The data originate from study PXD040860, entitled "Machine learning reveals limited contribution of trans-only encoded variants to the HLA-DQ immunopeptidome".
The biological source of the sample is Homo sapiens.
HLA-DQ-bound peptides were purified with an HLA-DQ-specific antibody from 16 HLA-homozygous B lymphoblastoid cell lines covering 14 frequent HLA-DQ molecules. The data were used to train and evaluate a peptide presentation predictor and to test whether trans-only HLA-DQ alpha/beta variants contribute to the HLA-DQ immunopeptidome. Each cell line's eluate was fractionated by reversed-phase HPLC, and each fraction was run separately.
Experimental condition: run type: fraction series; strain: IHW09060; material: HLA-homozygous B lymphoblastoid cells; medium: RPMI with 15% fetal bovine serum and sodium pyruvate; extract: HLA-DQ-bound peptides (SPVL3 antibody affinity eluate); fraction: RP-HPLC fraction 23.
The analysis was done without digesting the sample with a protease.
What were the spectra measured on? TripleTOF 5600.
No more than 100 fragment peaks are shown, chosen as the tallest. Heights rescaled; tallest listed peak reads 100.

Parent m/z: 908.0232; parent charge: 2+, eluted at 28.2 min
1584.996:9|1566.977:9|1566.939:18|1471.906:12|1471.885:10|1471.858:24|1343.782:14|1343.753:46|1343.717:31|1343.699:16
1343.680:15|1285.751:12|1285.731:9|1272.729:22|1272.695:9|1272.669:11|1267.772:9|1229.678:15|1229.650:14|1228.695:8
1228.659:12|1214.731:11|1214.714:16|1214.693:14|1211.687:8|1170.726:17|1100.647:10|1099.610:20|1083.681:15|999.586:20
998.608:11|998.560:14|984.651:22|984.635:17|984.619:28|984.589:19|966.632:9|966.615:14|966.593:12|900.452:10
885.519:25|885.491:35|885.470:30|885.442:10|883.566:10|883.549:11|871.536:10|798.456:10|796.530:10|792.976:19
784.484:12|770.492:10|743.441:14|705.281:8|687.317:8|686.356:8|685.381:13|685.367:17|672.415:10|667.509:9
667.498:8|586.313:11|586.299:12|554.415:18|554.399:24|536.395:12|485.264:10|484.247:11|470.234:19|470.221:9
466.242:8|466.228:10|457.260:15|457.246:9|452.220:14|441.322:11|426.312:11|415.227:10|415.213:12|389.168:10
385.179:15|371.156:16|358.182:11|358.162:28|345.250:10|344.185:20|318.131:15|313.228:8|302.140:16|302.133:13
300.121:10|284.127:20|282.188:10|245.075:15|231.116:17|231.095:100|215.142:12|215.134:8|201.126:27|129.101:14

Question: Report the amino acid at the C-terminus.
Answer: D, that is, aspartate.

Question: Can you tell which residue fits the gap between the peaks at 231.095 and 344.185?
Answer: The step is 113.090; leucine or isoleucine (L/I) has residue mass 113.084 and matches it.

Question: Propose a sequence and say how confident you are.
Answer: ISVDSVTSEIKLAKLPD
Assignment confidence: 0.99
Could also be: none found

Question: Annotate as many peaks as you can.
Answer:
231.10: y2 +PD
344.19: y3 +L
784.48: y7
1214.69: y11
201.13: b2 +IS
415.21: b4 +VD
1272.70: b12
1343.75: b13 +A
1471.86: b14 +K
792.98: b15++ +L
282.19: b3-H2O
484.25: b5-H2O
900.45: b9-H2O
1566.94: b15-H2O
284.13: int. SVD-H2O
300.12: int. TSE-H2O
302.13: int. SVD
313.23: int. KLA
318.13: int. TSE
389.17: int. SVDS
426.31: int. IKLA
441.32: int. KLAK
Likely interfering peptide: LEDLDETISIVEANPR (2+), giving b3 358.16, y4 457.25, y5 586.30, y6 685.37, y7 798.46, y8 885.47, y9 998.56, y10 1099.61, y11 1228.66, y12 1343.68